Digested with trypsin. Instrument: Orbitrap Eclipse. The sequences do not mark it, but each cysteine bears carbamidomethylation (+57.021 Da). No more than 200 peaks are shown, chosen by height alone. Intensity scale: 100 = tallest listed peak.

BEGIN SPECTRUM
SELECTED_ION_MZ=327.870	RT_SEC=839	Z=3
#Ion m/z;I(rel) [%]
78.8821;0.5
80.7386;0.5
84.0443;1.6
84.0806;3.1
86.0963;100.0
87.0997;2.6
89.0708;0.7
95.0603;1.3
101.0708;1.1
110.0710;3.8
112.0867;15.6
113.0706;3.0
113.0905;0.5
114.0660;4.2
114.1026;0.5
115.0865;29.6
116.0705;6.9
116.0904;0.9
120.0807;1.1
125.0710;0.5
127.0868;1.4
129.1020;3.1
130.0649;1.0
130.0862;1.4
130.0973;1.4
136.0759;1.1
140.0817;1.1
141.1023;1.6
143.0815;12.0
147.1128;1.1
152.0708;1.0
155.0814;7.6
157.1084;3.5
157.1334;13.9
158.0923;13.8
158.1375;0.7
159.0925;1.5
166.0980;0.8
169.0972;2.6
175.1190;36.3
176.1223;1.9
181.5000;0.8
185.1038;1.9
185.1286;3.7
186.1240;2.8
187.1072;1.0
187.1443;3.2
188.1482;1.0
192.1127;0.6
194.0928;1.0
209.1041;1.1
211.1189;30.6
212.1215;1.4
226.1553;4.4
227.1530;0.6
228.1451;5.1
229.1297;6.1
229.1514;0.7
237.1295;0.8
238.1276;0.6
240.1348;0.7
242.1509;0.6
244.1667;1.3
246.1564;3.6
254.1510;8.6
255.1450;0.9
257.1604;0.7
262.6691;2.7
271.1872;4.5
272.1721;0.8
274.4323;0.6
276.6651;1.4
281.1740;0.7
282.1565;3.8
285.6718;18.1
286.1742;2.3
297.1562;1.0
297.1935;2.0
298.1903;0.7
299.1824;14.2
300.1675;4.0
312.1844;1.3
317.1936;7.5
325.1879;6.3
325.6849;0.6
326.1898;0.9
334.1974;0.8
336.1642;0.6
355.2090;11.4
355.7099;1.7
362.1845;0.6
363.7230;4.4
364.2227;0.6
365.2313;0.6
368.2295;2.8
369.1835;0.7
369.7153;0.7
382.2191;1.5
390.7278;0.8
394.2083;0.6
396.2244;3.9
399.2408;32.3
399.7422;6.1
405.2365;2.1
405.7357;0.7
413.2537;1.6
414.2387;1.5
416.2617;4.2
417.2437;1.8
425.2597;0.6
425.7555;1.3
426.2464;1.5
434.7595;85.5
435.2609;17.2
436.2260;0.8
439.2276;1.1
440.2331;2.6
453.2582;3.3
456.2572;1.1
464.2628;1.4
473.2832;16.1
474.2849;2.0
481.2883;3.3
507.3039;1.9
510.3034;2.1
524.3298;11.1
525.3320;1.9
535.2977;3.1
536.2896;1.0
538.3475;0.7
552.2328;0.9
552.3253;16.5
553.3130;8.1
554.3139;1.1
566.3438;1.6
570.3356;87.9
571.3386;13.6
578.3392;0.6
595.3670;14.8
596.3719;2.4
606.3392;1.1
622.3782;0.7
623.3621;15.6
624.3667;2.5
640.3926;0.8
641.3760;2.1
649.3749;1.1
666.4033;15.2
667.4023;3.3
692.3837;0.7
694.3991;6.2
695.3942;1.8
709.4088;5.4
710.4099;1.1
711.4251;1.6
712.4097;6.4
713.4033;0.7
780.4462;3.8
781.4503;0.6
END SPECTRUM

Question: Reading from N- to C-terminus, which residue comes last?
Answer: R, arginine.

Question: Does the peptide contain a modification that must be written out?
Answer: No reportable modification.

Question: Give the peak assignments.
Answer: y1 at 175.1190, y2 at 246.1564, y3 at 317.1936, y4 at 416.2617, y5 at 473.2832, y6 at 570.3356, y6++ at 285.6718, y7++ at 363.7230, y8++ at 399.2408, y9++ at 434.7595, b2 at 185.1286, b6 at 566.3438, y1-H2O at 157.1084, y1-NH3 at 158.0923, y2-H2O at 228.1451, y2-NH3 at 229.1297, y3-H2O at 299.1824, y3-NH3 at 300.1675, y5-NH3 at 456.2572, y6-NH3 at 553.3130, y7-NH3 at 709.4088, y7-NH3++ at 355.2090, y8-NH3 at 780.4462, y8-NH3++ at 390.7278, y9-NH3++ at 426.2464, a2 at 157.1334, a6 at 538.3475, internal AA-CO at 115.0865, internal PG-CO at 127.0868, internal AA at 143.0815, internal PG at 155.0814, internal VAA at 242.1509, internal PGV at 254.1510, internal PGVA at 325.1879, internal ARPG at 382.2191, internal PGVAA at 396.2244, imm L/I at 86.0963, imm R-NH3 at 112.0867, imm L/I isotope at 87.0997, imm R-NH3 isotope at 113.0905, internal AA-CO isotope at 116.0904, a2 isotope at 158.1375, y1 isotope at 176.1223, y6++ isotope at 286.1742, internal PGVA isotope at 326.1898, y7-NH3++ isotope at 355.7099, y7++ isotope at 364.2227, y8++ isotope at 399.7422, y9++ isotope at 435.2609, y5 isotope at 474.2849, y6-NH3 isotope at 554.3139, y6 isotope at 571.3386, y7-NH3 isotope at 710.4099, y8-NH3 isotope at 781.4503

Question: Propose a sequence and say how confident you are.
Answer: LAARPGVAAR
Estimated confidence: 99%
Other possibilities: none in contention

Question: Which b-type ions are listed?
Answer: b2 and b6.

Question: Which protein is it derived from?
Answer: Uncharacterized protein (TGME49_263320, A0A125YZ15), residues 205 to 214.

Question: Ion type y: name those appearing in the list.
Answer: y1, y2, y3, y4, y5, y6, y7, y8 and y9.

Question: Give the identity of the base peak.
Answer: The ion observed at m/z 86.0963 is imm L/I. It represents the immonium ion of leucine or isoleucine.